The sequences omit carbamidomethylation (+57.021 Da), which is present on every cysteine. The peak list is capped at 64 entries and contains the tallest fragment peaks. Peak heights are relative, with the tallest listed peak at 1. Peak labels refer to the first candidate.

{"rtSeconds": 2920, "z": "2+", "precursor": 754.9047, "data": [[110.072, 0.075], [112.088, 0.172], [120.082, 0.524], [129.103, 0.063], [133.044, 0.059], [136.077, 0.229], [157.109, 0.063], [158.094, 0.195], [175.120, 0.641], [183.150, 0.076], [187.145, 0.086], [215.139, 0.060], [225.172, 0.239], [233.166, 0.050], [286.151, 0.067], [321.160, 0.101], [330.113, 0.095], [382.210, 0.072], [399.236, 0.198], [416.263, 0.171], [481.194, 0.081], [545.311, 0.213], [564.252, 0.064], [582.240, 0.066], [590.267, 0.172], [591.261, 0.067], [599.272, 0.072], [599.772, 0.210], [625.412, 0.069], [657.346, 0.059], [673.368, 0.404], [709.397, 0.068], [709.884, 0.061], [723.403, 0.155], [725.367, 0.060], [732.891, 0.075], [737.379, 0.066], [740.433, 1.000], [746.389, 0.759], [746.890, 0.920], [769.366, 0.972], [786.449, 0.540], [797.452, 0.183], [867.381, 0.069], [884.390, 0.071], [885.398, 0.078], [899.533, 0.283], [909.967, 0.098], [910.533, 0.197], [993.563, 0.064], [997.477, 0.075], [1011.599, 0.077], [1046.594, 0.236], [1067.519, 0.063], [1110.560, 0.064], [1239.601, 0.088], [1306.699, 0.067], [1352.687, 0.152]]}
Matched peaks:
  175.120 y1+ +R
  599.272 y4+ +TCY
  769.366 y6+ +GI
  884.390 y7+ +D
  997.477 y8+ +L
  1110.560 y9+ +L
  1239.601 y10+ +E
  1352.687 y11+ +I
  399.236 b3+ +RIE
  625.412 b5+ +LL
  740.433 b6+ +D
  797.452 b7+ +G
  910.533 b8+ +I
  1011.599 b9+ +T
  157.109 y1-H2O+
  158.094 y1-NH3+
  321.160 y2-NH3+
  481.194 y3-NH3+
  582.240 y4-NH3+
  867.381 y7-NH3+
  382.210 b3-NH3+
  723.403 b6-NH3+
  993.563 b9-H2O+
  746.389 precursor-NH3++
  187.145 internal-IT-CO
  215.139 internal-IT
  112.088 R-NH3 immonium
  133.044 C(cam) immonium
  136.077 Y immonium
  746.890 precursor-NH3++ M+1
  885.398 y7+ M+1
Interpretation: RIELLDGITCYR
P(correct): 0.99
Modifications: only the fixed ones
Mass error: +8.7 ppm
Intensity explained: 63%
Bond coverage: 10 of 11
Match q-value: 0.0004
From protein: Large ribosomal subunit protein uL6 (rpl9, Q54XI5)
Location: 123-134
Protein's organism: Dictyostelium discoideum
Measured neutral mass: 1507.795 Da
Order taken from the database: C10-Y11

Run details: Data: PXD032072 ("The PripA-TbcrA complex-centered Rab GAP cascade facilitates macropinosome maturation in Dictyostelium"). Biological source: Dictyostelium discoideum. Proteins were cut into peptides with trypsin. Recorded with HCD fragmentation (instrument: Q Exactive).